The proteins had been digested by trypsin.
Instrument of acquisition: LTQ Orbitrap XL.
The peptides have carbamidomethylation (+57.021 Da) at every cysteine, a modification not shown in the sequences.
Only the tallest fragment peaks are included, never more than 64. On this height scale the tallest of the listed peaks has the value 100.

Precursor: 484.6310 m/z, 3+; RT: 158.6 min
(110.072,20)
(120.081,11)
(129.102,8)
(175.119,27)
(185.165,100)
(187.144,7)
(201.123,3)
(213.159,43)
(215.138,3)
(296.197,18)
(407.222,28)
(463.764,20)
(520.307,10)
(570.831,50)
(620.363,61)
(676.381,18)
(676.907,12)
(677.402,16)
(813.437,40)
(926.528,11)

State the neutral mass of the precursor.
That works out to 1450.871 Da: (m/z − 1.00728) × 3.

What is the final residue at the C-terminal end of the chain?
It is arginine (R).

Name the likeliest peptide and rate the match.
VLVTLLHEMIKR (prob. 0.99)

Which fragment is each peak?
[(185.165, "a2"), (620.363, "y10++"), (570.831, "y9++"), (213.159, "b2"), (813.437, "y6"), (407.222, "y6++"), (175.119, "y1"), (110.072, "H immonium"), (463.764, "y7++"), (676.381, "y5"), (677.402, "y11++ isotope"), (676.907, "y11++"), (926.528, "y7"), (520.307, "y8++"), (187.144, "internal TL-CO"), (215.138, "internal TL"), (201.123, "internal VT")]

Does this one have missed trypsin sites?
1 found, after K11.